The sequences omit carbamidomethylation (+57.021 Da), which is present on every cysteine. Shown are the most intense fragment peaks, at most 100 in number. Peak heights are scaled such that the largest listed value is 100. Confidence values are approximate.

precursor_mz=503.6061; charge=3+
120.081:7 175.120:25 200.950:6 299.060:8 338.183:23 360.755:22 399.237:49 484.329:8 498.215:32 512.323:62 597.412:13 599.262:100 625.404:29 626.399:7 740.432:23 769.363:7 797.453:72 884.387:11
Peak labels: 175.120 y1 | 338.183 y2 | 498.215 y3 | 599.262 y4 | 769.363 y6 | 399.237 b3 | 512.323 b4 | 625.404 b5 | 740.432 b6 | 797.453 b7 | 484.329 a4 | 597.412 a5
Shortlist:
1. RIELLDGITCYR - firm, 99%
PTMs: only the fixed ones
Error: +9.8 ppm
Explained intensity: 88%
Backbone bonds with an ion: 9 of 11
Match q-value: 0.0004
Taxon: Dictyostelium discoideum
Observed mass: 1507.796 Da
Residues whose order the peaks leave open: R1-E3

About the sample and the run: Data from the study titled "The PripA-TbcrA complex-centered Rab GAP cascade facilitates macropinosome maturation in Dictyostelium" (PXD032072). In terms of species, the sample is from Dictyostelium discoideum. The peptides come from proteins digested with trypsin. MS instrument: Q Exactive | fragmentation: HCD.